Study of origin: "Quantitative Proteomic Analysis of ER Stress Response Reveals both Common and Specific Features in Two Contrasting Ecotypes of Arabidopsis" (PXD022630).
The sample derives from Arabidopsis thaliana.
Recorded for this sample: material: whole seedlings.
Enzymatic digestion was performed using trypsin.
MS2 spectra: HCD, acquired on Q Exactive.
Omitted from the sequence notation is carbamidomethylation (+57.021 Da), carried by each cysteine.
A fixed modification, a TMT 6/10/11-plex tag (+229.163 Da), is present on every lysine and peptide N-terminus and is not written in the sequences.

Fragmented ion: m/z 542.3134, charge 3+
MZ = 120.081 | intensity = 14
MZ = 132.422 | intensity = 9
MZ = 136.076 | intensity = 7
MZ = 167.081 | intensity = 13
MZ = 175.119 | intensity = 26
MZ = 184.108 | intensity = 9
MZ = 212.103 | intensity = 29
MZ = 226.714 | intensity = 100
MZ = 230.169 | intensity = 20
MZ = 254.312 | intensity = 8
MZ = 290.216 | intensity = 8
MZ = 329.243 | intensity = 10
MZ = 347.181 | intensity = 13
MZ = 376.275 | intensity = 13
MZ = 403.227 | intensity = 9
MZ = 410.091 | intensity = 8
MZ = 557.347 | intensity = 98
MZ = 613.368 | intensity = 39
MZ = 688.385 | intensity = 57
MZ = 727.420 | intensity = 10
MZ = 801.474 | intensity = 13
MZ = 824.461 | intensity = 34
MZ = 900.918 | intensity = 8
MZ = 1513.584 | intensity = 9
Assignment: VIDMIPNPLLDR
Assignment confidence: firm
PTMs: only the fixed ones
Calculated mass: 1623.9221 Da
Explained intensity: 63%
Precursor neutral mass: 1623.918 Da
Residues whose order the peaks leave open: I2-D3, P8-L9, L10-D11
Identified fragments:
175.119 y1
184.108 int(PN-CO)
212.103 int(PN)
230.169 intact tag
329.243 b1
403.227 y3
557.347 b3
613.368 y5
688.385 b4
727.420 y6
801.474 b5
824.461 y7